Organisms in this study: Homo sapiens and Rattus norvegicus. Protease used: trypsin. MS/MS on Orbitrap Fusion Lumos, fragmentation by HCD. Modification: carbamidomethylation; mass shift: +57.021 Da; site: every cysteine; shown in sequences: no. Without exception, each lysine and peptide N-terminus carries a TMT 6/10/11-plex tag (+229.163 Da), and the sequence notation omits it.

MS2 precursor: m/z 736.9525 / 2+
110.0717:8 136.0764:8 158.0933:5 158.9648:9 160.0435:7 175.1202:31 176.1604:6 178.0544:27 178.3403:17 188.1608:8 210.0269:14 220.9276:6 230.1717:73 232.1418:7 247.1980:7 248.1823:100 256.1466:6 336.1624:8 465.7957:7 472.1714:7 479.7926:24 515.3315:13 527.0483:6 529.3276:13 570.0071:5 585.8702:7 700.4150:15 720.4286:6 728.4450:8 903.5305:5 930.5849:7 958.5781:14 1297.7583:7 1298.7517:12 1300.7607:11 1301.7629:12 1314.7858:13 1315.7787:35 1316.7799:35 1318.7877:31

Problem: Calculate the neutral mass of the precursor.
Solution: Computed: 1471.890 Da. Method: (m/z − 1.00728) × 2.

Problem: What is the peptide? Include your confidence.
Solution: GKEGQVLQR
Conf.: firm

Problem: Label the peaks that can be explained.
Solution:
- y1, 175.1202
- y4, 515.3315
- y6, 700.4150
- b5, 958.5781
- b5(2+), 479.7926
- b6(2+), 529.3276
- b7(2+), 585.8702
- y1-NH3, 158.0933
- a5, 930.5849
- precursor-NH3(2+), 728.4450
- whole tag, 230.1717

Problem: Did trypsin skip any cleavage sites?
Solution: 1, on the C-terminal side of K2.

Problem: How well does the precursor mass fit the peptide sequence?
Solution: The calculated m/z comes out at 736.9511, for an error of +1.9 ppm.

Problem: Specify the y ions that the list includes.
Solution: y1, y4 and y6.

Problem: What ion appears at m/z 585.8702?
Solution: That's b7(2+) at m/z 585.8702, in other words the first 7 residues (GKEGQVL), charge 2+.